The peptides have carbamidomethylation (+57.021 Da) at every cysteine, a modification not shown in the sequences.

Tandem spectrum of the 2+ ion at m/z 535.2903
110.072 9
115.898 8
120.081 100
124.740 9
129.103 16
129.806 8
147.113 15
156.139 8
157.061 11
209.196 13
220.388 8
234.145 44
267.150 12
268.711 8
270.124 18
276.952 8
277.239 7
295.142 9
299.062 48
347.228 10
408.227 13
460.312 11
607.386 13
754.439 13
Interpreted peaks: y1+ +K at 147.113; y2+ +S at 234.145; y3+ +I at 347.228; y4+ +L at 460.312; y5+ +F at 607.386; y6+ +F at 754.439; y1-H2O+ at 129.103; internal-FF-CO at 267.150; internal-FF at 295.142; internal-FFL at 408.227; imm(F) at 120.081
Ranked matches:
1. EWFFLISK (50%)
2. EWFFLLSK (50%)
Neutral mass: 1068.566 Da

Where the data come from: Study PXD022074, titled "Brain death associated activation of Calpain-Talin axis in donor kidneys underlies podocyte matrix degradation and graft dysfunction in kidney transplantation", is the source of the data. The biological material was derived from Homo sapiens. The sample: run type: fraction series; material: kidney cortex biopsy, pooled; fraction: gel slice 07. enzyme=trypsin. What were the spectra measured on? Q Exactive HF.